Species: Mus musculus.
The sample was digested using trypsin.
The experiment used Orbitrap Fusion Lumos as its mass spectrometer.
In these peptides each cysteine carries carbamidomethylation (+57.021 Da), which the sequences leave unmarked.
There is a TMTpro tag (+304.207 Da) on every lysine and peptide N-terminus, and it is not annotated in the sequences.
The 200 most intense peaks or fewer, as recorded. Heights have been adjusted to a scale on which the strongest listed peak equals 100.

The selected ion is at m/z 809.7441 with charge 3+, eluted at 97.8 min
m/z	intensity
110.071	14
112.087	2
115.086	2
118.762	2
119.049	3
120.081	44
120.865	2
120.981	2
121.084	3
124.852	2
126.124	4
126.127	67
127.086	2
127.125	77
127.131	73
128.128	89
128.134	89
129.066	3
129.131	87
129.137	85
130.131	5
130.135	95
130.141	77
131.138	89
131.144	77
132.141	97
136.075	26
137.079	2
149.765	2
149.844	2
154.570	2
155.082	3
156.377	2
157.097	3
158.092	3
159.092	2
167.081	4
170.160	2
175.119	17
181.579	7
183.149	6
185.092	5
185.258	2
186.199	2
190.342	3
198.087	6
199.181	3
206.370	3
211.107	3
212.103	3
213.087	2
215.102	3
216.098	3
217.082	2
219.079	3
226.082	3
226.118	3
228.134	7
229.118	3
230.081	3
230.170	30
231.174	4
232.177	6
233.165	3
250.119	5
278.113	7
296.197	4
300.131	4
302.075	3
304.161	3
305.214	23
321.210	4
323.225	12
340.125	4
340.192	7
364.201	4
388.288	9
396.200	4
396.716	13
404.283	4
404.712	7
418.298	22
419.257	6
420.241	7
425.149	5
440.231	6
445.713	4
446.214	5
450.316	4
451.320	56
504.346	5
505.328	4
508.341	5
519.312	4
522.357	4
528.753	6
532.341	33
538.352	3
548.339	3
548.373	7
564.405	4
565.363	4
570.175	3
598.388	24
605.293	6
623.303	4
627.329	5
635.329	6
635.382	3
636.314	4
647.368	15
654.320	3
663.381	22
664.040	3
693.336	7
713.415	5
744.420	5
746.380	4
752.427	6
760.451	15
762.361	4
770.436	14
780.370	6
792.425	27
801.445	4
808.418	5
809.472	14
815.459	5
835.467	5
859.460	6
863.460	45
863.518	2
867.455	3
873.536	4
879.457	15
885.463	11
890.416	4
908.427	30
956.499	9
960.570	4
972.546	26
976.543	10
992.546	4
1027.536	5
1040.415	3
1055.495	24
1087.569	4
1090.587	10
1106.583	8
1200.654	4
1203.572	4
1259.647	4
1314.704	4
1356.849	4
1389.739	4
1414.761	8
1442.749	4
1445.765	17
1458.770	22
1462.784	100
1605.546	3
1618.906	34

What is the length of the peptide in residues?
Its length is 16 residues.

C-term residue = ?
Lysine, i.e. K.

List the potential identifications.
LNMEAINYM(ox)AADGDFK
Posterior probability: 99%

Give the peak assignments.
imm F at 120.081, imm F M+1 at 121.084, reporter ion at 126.124, reporter ion at 126.127, reporter ion at 127.125, reporter ion at 127.131, reporter ion at 128.128, reporter ion at 128.134, reporter ion at 129.131, reporter ion at 129.137, reporter ion at 130.131, reporter ion at 130.135, reporter ion at 130.141, reporter ion at 131.138, reporter ion at 131.144, reporter ion at 132.141, imm Y at 136.075, imm Y M+1 at 137.079, tag ion at 305.214, b1 at 418.298, int(NYM(ox)) at 425.149, y1 at 451.320, a2 at 504.346, b2 at 532.341, y2 at 598.388, a3 at 635.382, b3 at 663.381, y3 at 713.415, y4-H2O at 752.427, y4 at 770.436, b4 at 792.425, a5 at 835.467, b5 at 863.460, y5-H2O at 867.455, y5 at 885.463, y6 at 956.499, b6 at 976.543, y7 at 1027.536, b7 at 1090.587

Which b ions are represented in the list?
b1, b2, b3, b4, b5, b6 and b7.

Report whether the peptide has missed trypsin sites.
No site was missed.

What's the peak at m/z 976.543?
The identity of the m/z 976.543 peak is b6: the first 6 residues (LNMEAI), charge 1+.